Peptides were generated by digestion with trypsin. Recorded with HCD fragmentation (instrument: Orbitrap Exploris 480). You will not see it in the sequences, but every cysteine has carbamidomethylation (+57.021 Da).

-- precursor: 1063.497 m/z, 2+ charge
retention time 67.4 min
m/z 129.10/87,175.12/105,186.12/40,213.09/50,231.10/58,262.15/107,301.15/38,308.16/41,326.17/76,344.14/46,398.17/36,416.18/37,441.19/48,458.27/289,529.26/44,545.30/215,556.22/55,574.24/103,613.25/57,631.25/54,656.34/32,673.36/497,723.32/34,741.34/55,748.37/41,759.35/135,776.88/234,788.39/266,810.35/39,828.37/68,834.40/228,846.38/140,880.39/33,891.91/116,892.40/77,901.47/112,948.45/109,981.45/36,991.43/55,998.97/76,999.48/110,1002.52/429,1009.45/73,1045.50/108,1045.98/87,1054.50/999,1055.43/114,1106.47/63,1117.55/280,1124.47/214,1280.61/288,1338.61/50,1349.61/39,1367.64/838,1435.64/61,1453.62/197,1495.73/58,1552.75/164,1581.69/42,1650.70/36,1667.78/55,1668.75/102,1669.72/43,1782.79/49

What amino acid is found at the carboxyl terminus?
Arginine (R)

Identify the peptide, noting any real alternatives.
ETLDDGKSYDTLDQSPVSR [0.99]

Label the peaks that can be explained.
175.12 y1 +R | 262.15 y2 +S | 458.27 y4 +PV | 545.30 y5 +S | 673.36 y6 +Q | 788.39 y7 +D | 901.47 y8 +L | 1002.52 y9 +T | 1117.55 y10 +D | 1280.61 y11 +Y | 1367.64 y12 +S | 1495.73 y13 +K | 748.37 y13++ | 1552.75 y14 +G | 776.88 y14++ | 1667.78 y15 +D | 834.40 y15++ | 891.91 y16++ +D | 948.45 y17++ +L | 998.97 y18++ +T | 231.10 b2 +ET | 574.24 b5 +LDD | 631.25 b6 +G | 759.35 b7 +K | 846.38 b8 +S | 1009.45 b9 +Y | 1124.47 b10 +D | 1338.61 b12 +TL | 1453.62 b13 +D | 1581.69 b14 +Q | 656.34 y6-NH3 | 213.09 b2-H2O | 326.17 b3-H2O | 441.19 b4-H2O | 556.22 b5-H2O | 613.25 b6-H2O | 741.34 b7-H2O | 828.37 b8-H2O | 991.43 b9-H2O | 1106.47 b10-H2O | 1650.70 b15-H2O | 981.45 a9 | 1054.50 p-H2O++ | 186.12 internal GK | 301.15 internal DGK | 344.14 internal LDD | 416.18 internal DDGK | 999.48 y18++ 13C